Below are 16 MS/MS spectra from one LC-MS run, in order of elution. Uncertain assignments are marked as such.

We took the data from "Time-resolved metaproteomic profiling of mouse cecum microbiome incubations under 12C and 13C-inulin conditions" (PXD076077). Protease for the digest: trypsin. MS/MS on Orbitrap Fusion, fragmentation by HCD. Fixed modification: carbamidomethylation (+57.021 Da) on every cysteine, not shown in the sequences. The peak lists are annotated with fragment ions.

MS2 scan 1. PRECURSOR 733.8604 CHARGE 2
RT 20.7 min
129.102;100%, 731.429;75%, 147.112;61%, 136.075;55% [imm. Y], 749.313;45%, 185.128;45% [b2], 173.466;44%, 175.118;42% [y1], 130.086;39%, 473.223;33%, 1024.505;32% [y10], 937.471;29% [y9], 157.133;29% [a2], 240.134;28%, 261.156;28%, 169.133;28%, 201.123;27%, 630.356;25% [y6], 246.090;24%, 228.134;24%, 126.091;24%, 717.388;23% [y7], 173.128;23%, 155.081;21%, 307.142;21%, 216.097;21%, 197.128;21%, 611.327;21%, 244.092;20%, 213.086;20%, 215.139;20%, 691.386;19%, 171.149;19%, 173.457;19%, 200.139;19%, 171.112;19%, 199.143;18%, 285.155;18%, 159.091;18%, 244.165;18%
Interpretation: IAEESGYSPATVSR
Estimated confidence: highly likely
Modified residues: none
Calculated monoisotopic mass: 1465.7049 Da
Error: +0.9 ppm
Backbone bonds with an ion: 6 of 13
Precursor neutral mass: 1465.706 Da
Residues whose order the peaks leave open: I1-A2, G6-Y7, P9-S13

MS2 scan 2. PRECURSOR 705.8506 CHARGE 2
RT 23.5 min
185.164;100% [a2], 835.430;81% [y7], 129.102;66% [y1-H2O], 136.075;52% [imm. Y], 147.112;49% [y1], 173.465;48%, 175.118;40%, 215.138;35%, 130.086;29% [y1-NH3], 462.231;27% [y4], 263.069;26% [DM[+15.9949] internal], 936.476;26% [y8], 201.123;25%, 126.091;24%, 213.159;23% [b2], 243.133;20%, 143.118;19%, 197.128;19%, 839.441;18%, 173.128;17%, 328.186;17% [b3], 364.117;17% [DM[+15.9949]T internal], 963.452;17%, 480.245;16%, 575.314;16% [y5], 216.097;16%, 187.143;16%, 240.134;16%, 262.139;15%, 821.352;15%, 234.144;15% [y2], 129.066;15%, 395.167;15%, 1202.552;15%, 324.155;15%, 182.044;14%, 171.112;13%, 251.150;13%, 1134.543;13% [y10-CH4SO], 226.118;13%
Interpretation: LVDM[+15.9949]TPYINNSK
Estimated confidence: almost certain
Modified residues: oxidation on M4
Calculated monoisotopic mass: 1409.6861 Da
Error: +0.4 ppm
Backbone bonds with an ion: 8 of 11
Precursor neutral mass: 1409.687 Da
Residues whose order the peaks leave open: L1-V2, P6-Y7

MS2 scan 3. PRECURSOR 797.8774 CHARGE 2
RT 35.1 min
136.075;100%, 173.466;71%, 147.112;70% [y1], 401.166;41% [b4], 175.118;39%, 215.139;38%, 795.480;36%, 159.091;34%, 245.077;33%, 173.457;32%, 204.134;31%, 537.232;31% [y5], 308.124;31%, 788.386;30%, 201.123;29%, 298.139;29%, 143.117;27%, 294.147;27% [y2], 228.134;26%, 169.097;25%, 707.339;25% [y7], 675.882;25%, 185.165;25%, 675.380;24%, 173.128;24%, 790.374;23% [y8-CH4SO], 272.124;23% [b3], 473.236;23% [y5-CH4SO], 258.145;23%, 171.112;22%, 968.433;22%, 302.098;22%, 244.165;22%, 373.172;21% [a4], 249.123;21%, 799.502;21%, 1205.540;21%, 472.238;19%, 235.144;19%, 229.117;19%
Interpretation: VGDEVQIM[+15.9949]GLGADM[+15.9949]K
Estimated confidence: highly likely
Modified residues: oxidation on M8 and oxidation on M14
Calculated monoisotopic mass: 1593.7378 Da
Error: +1.5 ppm
Backbone bonds with an ion: 6 of 14
Precursor neutral mass: 1593.740 Da
Residues whose order the peaks leave open: V1-D3, V5-M8, G9-L10, G11-D13

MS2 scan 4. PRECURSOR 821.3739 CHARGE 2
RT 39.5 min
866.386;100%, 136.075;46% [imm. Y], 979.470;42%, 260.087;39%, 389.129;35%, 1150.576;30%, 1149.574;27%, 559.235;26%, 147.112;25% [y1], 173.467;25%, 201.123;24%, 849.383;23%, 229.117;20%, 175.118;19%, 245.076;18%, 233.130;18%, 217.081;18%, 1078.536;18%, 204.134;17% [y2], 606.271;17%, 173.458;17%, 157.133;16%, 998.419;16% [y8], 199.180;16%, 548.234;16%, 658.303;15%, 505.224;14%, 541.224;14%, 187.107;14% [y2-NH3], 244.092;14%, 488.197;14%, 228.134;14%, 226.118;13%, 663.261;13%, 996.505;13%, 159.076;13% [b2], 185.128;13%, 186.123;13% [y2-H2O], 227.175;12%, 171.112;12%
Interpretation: TGESVAVWNSYEDGK
Estimated confidence: highly likely
Modified residues: none
Calculated monoisotopic mass: 1640.7318 Da
Error: +0.9 ppm
Backbone bonds with an ion: 4 of 14
Precursor neutral mass: 1640.733 Da
Residues whose order the peaks leave open: T1-G2, E3-V7, W8-D13

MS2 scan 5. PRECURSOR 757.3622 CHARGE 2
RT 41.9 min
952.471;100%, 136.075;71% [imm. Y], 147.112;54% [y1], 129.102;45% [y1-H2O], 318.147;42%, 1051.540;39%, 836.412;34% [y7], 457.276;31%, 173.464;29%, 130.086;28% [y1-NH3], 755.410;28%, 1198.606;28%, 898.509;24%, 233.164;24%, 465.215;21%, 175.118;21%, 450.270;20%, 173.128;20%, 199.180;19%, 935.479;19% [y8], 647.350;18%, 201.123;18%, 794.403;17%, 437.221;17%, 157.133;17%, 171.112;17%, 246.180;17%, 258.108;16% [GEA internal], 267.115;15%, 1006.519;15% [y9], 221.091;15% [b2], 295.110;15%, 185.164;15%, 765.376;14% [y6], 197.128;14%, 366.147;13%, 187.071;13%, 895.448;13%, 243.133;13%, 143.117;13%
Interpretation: YGTGEAVAFENIDK
Estimated confidence: highly likely
Modified residues: none
Calculated monoisotopic mass: 1512.7096 Da
Error: +0.1 ppm
Backbone bonds with an ion: 6 of 13
Precursor neutral mass: 1512.710 Da
Residues whose order the peaks leave open: Y1-G2, T3-E5, F9-D13

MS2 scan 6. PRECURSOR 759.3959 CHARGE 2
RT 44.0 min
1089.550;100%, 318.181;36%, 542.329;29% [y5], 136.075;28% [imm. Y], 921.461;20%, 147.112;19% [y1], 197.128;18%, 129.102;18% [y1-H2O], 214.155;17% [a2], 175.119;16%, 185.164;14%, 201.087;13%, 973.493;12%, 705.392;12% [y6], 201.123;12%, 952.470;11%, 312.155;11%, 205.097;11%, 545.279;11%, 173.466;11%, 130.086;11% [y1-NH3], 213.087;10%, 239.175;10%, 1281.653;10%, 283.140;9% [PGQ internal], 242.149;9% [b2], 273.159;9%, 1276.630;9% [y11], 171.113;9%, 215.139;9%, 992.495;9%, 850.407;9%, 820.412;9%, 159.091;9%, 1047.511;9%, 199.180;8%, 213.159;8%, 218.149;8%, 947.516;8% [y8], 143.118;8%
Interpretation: QIEAELEYPGQIK
Estimated confidence: highly likely
Modified residues: none
Calculated monoisotopic mass: 1516.7773 Da
Error: -0.1 ppm
Backbone bonds with an ion: 5 of 12
Precursor neutral mass: 1516.777 Da
Residues whose order the peaks leave open: Q1-I2, E3-E5, L6-E7, P9-I12

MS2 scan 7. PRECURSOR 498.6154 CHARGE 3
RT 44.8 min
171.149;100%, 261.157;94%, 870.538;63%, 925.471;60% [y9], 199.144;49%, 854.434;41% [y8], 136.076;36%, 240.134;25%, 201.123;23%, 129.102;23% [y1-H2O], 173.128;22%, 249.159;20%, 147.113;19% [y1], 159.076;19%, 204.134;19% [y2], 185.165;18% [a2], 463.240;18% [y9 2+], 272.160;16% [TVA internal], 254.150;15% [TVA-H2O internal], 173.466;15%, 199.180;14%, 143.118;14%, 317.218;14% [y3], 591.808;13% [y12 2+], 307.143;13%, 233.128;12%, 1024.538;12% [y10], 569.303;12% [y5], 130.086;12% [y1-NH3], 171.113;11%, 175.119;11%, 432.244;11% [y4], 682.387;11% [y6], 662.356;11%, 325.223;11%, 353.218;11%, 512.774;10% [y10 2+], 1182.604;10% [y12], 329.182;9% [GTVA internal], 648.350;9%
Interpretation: VIVGTVAGDLHDIGK
Estimated confidence: more likely than not
Lower-ranked matches: VVIGTVAGDLHDIGK (less likely)
The peaks leave doubt about the order of one residue pair.
Precursor neutral mass: 1492.824 Da

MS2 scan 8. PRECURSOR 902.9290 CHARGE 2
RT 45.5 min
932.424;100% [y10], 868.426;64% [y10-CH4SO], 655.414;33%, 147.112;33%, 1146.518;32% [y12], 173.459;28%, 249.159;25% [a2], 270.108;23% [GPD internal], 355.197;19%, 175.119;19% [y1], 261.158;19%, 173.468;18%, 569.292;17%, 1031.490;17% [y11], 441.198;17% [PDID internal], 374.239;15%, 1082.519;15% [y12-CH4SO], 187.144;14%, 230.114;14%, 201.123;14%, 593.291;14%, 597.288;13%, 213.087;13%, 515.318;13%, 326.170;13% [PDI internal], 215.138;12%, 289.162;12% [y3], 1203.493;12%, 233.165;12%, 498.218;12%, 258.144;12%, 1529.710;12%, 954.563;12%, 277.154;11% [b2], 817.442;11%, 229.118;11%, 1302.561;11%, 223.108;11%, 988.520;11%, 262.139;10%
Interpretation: YIGPDIDVPAGDM[+15.9949]GVGGR
Estimated confidence: highly likely
Modified residues: oxidation on M13
Calculated monoisotopic mass: 1803.8461 Da
Error: -1.5 ppm
Backbone bonds with an ion: 6 of 17
Precursor neutral mass: 1803.843 Da
Residues whose order the peaks leave open: Y1-I2, G3-I6, P9-V15

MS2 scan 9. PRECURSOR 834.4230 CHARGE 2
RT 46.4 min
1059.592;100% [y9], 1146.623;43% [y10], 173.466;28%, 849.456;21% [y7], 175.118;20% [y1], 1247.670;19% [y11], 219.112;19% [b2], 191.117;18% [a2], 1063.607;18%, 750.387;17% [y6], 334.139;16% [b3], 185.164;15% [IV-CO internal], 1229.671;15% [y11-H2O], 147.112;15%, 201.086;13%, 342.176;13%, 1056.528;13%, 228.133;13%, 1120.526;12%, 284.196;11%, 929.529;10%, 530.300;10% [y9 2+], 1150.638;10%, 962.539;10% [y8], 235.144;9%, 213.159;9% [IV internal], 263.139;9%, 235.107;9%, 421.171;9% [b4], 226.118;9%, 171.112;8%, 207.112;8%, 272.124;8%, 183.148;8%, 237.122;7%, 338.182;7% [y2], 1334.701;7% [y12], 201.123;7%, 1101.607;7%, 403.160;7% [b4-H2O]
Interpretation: FADSTSPIVNNALYR
Estimated confidence: almost certain
Modified residues: none
Calculated monoisotopic mass: 1666.8315 Da
Error: -0.0 ppm
Backbone bonds with an ion: 10 of 14
Precursor neutral mass: 1666.831 Da
Residues whose order the peaks leave open: F1-A2, N10-L13

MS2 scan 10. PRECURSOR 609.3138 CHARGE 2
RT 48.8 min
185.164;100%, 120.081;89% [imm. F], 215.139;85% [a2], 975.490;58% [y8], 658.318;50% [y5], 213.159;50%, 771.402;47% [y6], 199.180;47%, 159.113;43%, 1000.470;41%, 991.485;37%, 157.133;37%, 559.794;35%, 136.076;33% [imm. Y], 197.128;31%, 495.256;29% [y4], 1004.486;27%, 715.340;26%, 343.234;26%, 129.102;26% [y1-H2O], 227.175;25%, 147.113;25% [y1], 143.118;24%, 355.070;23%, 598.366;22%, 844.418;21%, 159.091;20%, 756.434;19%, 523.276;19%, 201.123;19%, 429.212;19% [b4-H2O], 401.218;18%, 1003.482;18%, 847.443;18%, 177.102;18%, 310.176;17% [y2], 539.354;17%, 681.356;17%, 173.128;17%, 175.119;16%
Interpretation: EIGFLYGQYK
Estimated confidence: almost certain
Modified residues: none
Calculated monoisotopic mass: 1216.6128 Da
Error: +0.2 ppm
Backbone bonds with an ion: 6 of 9
Precursor neutral mass: 1216.613 Da
Residues whose order the peaks leave open: E1-I2, G3-F4, G7-Q8

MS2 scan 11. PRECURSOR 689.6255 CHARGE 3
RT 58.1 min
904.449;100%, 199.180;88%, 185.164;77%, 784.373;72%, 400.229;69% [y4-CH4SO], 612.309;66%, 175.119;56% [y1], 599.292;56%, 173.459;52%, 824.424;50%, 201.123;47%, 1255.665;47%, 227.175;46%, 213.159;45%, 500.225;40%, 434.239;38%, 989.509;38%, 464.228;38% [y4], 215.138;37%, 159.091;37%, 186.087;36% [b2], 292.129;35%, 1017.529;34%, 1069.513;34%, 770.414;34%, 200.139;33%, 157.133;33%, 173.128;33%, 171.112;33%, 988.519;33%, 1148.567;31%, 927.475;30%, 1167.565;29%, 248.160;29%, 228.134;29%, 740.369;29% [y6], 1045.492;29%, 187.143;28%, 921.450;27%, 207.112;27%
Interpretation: ANFEGECSEVGM[+15.9949]YLAM[+15.9949]AR
Estimated confidence: about even
Precursor neutral mass: 2065.855 Da

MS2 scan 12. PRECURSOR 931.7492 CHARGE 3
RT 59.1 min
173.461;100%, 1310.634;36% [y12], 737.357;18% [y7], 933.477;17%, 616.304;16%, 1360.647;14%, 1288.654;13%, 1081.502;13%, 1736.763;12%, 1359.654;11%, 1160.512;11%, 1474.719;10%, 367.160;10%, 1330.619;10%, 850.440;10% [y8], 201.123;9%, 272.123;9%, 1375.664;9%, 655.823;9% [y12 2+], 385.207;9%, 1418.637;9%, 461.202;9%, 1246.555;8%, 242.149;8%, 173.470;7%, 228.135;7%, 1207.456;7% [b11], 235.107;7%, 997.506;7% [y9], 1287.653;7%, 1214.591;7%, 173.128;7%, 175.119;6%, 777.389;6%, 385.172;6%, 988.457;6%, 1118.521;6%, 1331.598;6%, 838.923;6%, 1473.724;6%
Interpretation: SSM[+15.9949]QEAAQNDELYPSEFLGGQNAYK
Estimated confidence: highly likely
Modified residues: oxidation on M3
Calculated monoisotopic mass: 2792.2236 Da
Error: +0.8 ppm
Backbone bonds with an ion: 5 of 24
Precursor neutral mass: 2792.226 Da
Residues whose order the peaks leave open: S1-E11, L12-Y13, P14-E16, G19-K25

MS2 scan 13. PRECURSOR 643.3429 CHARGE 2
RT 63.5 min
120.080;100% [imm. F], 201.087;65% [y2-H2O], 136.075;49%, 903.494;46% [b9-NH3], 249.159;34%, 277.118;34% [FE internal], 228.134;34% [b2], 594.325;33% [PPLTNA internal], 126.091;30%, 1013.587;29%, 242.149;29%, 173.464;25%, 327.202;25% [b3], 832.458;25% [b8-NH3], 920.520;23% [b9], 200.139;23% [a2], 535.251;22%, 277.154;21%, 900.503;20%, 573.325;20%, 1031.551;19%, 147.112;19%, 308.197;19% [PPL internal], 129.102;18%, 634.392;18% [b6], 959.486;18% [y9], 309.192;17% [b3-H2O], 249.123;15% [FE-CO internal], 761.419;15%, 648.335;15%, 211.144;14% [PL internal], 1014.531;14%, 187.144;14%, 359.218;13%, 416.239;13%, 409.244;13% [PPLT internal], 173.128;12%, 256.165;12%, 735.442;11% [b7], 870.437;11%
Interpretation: QVVPPLTNAFEA
Estimated confidence: highly likely
Modified residues: none
Calculated monoisotopic mass: 1284.6714 Da
Error: -0.1 ppm
Backbone bonds with an ion: 5 of 11
Precursor neutral mass: 1284.671 Da
Residues whose order the peaks leave open: Q1-V2, P4-L6, N8-A9, F10-A12
Another precursor seems to contribute: AALQAALLSWDK [z=2] - y1 = 147.11 | b3 = 256.17 | y4 = 535.25 | y5 = 648.34 | y6 = 761.42 | y9 = 1031.55

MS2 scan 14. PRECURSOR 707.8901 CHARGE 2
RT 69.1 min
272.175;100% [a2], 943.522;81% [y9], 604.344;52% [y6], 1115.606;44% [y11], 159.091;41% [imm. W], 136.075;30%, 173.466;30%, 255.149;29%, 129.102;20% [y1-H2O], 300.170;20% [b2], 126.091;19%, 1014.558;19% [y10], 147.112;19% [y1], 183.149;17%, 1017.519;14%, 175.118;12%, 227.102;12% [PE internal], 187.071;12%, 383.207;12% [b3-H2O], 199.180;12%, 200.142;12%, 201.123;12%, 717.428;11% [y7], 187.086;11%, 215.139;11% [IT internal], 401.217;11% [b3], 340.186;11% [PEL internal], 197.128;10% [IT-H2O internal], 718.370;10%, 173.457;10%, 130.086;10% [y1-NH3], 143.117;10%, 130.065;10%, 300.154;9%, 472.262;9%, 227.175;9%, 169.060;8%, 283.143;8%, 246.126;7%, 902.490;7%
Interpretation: WITAPELPFGGVK
Estimated confidence: almost certain
Modified residues: none
Calculated monoisotopic mass: 1413.7656 Da
Error: +0.0 ppm
Backbone bonds with an ion: 6 of 12
Precursor neutral mass: 1413.766 Da
Residues whose order the peaks leave open: W1-I2, P5-E6, P8-V12

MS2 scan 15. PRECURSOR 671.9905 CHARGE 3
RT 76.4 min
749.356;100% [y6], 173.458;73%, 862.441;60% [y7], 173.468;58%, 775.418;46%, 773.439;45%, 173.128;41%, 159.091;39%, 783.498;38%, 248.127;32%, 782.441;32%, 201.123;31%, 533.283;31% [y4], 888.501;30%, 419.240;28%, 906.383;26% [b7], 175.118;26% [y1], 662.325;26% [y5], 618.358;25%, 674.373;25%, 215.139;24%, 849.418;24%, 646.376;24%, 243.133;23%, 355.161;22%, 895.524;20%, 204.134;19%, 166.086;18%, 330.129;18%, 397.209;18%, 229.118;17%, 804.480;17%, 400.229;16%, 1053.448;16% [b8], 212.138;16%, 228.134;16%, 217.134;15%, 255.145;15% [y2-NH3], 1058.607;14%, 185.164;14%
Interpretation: YQDQEIEFVISEFNPR
Estimated confidence: highly likely
Modified residues: none
Calculated monoisotopic mass: 2012.9480 Da
Error: +0.8 ppm
Backbone bonds with an ion: 7 of 15
Precursor neutral mass: 2012.950 Da
Residues whose order the peaks leave open: Y1-E7, F13-P15

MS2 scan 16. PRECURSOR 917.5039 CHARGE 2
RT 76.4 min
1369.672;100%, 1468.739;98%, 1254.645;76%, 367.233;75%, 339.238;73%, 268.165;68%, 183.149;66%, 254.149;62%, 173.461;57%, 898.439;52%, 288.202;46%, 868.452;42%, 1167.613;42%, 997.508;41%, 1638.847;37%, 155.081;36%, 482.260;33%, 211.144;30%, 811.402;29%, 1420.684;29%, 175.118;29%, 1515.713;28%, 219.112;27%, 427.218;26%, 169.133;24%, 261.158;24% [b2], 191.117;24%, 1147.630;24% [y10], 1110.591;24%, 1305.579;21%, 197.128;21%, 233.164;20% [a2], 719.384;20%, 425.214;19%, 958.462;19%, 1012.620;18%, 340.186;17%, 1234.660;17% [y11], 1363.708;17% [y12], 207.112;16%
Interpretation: IFPIESPFIDSITINK
Estimated confidence: highly likely
Modified residues: none
Calculated monoisotopic mass: 1832.9924 Da
Error: +0.5 ppm
Backbone bonds with an ion: 4 of 15
Precursor neutral mass: 1832.993 Da
Residues whose order the peaks leave open: I1-F2, P3-I4, P7-K16